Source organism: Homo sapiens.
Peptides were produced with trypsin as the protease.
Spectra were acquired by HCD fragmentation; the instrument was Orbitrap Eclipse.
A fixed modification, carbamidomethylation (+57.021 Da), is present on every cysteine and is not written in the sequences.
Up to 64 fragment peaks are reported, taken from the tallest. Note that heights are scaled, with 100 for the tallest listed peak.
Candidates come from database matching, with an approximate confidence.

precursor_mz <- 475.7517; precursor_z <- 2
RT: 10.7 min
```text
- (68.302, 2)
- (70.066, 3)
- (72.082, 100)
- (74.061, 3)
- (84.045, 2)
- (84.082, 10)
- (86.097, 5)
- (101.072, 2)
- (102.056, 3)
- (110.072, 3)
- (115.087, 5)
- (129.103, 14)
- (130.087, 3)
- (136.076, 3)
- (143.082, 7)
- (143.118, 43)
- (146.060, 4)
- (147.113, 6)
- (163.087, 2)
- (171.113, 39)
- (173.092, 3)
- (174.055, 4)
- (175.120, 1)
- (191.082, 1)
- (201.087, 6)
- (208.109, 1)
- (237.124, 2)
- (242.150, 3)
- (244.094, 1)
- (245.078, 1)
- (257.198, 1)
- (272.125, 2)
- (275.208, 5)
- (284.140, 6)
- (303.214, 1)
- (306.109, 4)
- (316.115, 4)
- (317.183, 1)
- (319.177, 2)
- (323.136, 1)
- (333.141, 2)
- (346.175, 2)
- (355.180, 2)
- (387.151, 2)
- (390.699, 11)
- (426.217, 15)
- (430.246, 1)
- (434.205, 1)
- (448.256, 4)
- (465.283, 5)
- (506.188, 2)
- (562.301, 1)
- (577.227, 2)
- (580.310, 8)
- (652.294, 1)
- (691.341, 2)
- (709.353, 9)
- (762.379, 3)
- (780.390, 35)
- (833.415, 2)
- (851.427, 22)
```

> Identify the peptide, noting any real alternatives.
{"VAAEDW[Trp->Kynurenin]KK": 0.90}

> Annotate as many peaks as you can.
72.082 [V immonium], 143.118 [a2], 171.113 [b2], 780.390 [y6], 851.427 [y7], 426.217 [y7(2+)], 129.103 [y1-18], 390.699 [y6(2+)], 84.082 [K-17 immonium], 709.353 [y5], 580.310 [y4], 143.082 [AA internal], 201.087 [AE internal], 147.113 [y1], 275.208 [y2], 465.283 [y3], 115.087 [AA-28 internal], 448.256 [y3-17], 306.109 [DW[Trp->Kynurenin] internal], 316.115 [AED internal], 242.150 [b3], 130.087 [y1-17], 102.056 [E immonium], 762.379 [y6-18], 173.092 [AE-28 internal], 691.341 [y5-18], 84.045 [E-18 immonium], 833.415 [y7-18], 506.188 [AEDW[Trp->Kynurenin] internal], 387.151 [AAED internal], 272.125 [AAE internal], 319.177 [W[Trp->Kynurenin]K internal], 346.175 [y5-18(2+)], 355.180 [y5(2+)], 257.198 [y2-18], 562.301 [y4-18], 434.205 [DW[Trp->Kynurenin]K internal], 245.078 [ED internal]

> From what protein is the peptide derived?
Immunoglobulin alpha-2 heavy chain (P0DOX2), residues 402 to 409 (shared; other genes: 2).

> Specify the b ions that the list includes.
b2 and b3.

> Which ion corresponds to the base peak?
m/z 72.082: V immonium, the immonium ion of valine.